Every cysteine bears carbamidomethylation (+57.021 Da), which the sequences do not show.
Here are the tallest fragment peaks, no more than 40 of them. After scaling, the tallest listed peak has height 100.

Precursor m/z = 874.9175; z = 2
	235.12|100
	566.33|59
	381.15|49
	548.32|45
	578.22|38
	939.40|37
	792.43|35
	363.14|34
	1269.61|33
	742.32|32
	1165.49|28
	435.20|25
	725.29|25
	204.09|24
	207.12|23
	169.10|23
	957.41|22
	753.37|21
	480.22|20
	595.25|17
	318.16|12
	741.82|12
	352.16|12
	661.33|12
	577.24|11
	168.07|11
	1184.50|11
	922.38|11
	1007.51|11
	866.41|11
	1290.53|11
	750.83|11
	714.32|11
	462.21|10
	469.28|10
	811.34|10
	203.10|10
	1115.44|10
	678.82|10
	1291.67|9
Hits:
1) QDHVDFSQPEPHTVL (0.99)
Modifications: none | Elemental formula: C77H113N21O26 | Monoisotopic mass: 1747.8166 Da | Mass error: +2.2 ppm | Matched intensity: 80% | Protein match: Semaphorin-7A (Sema7a, Q9QUR8) | Protein's organism: Mus musculus | Order not shown by the fragments: Q1-D2, S7-Q8, P9-E10, H12-L15
Peak identities:
469.28	y4
566.33	y5
792.43	y7
1007.51	y9
1269.61	y11
753.37	y13++
381.15	b3
480.22	b4
595.25	b5
742.32	b6
957.41	b8
548.32	y5-H2O
363.14	b3-H2O
462.21	b4-H2O
577.24	b5-H2O
578.22	b5-NH3
725.29	b6-NH3
811.34	b7-H2O
939.40	b8-H2O
1165.49	b10-H2O
750.83	b13-H2O++
714.32	a6
866.41	p-NH3++
207.12	int PH-CO
235.12	int PH
352.16	int DHV
661.33	int PEPHTV

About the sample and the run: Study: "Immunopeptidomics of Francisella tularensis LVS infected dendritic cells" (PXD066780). No protease was added before measurement. Data were collected on Q Exactive.